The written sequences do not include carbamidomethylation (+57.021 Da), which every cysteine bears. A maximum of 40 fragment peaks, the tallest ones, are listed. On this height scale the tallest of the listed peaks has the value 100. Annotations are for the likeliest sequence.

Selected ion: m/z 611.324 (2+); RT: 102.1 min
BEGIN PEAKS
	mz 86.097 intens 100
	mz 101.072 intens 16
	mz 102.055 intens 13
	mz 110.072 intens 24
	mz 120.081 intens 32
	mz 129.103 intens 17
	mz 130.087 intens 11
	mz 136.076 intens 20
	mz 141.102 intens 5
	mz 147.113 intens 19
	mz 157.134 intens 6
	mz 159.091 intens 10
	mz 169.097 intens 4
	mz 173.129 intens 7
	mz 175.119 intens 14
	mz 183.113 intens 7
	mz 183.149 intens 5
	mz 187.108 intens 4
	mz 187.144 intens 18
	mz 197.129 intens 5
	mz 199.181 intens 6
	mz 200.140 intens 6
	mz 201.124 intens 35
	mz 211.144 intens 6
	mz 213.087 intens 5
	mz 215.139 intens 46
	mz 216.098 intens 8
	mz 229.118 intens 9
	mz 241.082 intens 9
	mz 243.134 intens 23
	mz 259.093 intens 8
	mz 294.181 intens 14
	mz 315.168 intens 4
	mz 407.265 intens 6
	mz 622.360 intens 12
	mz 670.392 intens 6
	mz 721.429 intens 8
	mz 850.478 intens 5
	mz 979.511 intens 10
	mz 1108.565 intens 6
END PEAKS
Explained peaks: 86.097 immonium L/I | 101.072 immonium Q | 102.055 immonium E | 120.081 immonium F | 129.103 y1-H2O | 130.087 y1-NH3 | 147.113 y1 | 169.097 internal-VS-H2O | 187.108 internal-VS | 201.124 internal-EV-CO | 215.139 a2 | 216.098 internal-SQ | 229.118 internal-EV | 241.082 internal-EE-H2O | 243.134 b2 | 259.093 internal-EE | 294.181 y2 | 315.168 internal-VSQ | 407.265 y3 | 622.360 y5 | 721.429 y6 | 850.478 y7 | 979.511 y8 | 1108.565 y9
Proposed sequence: IEEEVSQIFK - 99%
Molecular formula: C55H88N12O19
Monoisotopic mass: 1220.6289 Da
Matched intensity: 74%
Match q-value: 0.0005
Measured neutral mass: 1220.633 Da

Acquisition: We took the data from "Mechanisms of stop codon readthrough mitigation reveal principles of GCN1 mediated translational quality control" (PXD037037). Species listed for the study: Caenorhabditis elegans and Homo sapiens. Protein digestion was performed with trypsin. Run on Q Exactive HF, fragmented with HCD.